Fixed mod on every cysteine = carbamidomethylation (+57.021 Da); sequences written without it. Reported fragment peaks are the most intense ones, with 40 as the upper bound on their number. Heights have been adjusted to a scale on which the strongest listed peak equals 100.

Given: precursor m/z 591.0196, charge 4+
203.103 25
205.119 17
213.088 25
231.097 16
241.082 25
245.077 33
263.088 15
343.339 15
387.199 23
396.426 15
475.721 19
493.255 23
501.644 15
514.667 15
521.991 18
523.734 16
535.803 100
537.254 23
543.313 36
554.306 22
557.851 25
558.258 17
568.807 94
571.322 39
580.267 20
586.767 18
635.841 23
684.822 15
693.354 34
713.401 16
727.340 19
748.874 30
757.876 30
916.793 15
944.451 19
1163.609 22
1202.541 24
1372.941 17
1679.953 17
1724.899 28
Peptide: GTKRGASDNGEEPDNKKAAGDDE
Probability: 90%
Modifications: none
Molecular formula: C92H149N31O42
Calculated mass: 2360.0476 Da
Mass error: +0.7 ppm
Species: Caenorhabditis elegans
Precursor neutral mass: 2360.049 Da
Order not fixed by the main ion series: G1-D8, N9-G10, P13-D21, D22-E23
Labelled peaks:
263.088 → y2
580.267 → y11(2+)
387.199 → b8(2+)
944.451 → b10
537.254 → b11(2+)
1202.541 → b12
245.077 → y2-H2O
554.306 → b6-NH3
586.767 → p-NH3(4+)

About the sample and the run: The analysed material came from Caenorhabditis elegans. Sample details: strain: syp-4::ha(ie29); gfp::cosa-1(meIs8); genotype: HA-tagged SYP-4, GFP-tagged COSA-1; material: meiotic nuclei from germline; time: young adult (48 hours after L1); medium: peptone-enriched nematode growth medium with E. coli OP50; treatment: bait: anti-HA antibody (SYP-4::HA); extract: anti-HA immunoprecipitation, in-gel digestion. The proteins had been digested by chymotrypsin.